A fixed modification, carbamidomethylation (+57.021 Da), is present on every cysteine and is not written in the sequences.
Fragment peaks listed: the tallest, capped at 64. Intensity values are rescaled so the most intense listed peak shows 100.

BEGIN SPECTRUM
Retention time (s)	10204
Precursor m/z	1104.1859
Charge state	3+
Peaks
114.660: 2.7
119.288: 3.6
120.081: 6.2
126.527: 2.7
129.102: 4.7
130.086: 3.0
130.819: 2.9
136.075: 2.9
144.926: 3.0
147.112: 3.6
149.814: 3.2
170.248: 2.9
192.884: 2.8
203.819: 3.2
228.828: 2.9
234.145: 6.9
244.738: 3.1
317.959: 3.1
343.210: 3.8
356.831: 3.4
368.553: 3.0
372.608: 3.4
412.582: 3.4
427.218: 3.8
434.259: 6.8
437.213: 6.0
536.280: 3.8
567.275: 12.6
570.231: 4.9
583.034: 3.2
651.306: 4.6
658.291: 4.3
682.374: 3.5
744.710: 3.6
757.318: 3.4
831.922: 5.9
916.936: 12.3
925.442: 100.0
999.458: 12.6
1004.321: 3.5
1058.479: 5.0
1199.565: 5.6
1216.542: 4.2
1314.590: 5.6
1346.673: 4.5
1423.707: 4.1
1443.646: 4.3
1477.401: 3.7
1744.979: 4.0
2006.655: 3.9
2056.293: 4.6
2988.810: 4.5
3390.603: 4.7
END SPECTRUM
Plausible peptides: {"SAPSELINMTGDLMPPNQVDSLSDDFTSLSK isolated at M+1": 0.85, "SAPSELIN(deam)MTGDLMPPNQVDSLSDDFTSLSK": 0.05}
PTMs: none
Monoisotopic mass: 3308.5428 Da
Backbone bonds with an ion: 9 of 30
Protein's organism: Homo sapiens
Observed mass: 3309.536 Da (M+1 peak)
Annotation (top candidate):
| m/z | ion |
|---|---|
| 925.442 | y(17)++ |
| 567.275 | b(6)-H2O+ |
| 999.458 | y(9)+ |
| 916.936 | y(17)-NH3++ |
| 234.145 | y(2)+ |
| 434.259 | y(4)+ |
| 120.081 | F immonium |
| 437.213 | int. PPNQ |
| 1199.565 | y(11)+ |
| 1314.590 | y(12)+ |
| 129.102 | y(1)-H2O+ |
| 651.306 | int. PPNQVD |
| 1443.646 | b(14)-NH3+ |
| 1216.542 | b(12)+ |
| 427.218 | int. PSEL |
| 536.280 | int. PPNQV |
| 147.112 | y(1)+ |
| 682.374 | y(6)+ |
| 130.086 | y(1)-NH3+ |

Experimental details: The origin of the sample is Homo sapiens. Recorded for this sample: method: strong cation exchange fractionation; extract: strong cation exchange peptide fraction; fraction: SCX fraction 3. Peptides were generated by digestion with trypsin. Fragmentation was done with HCD.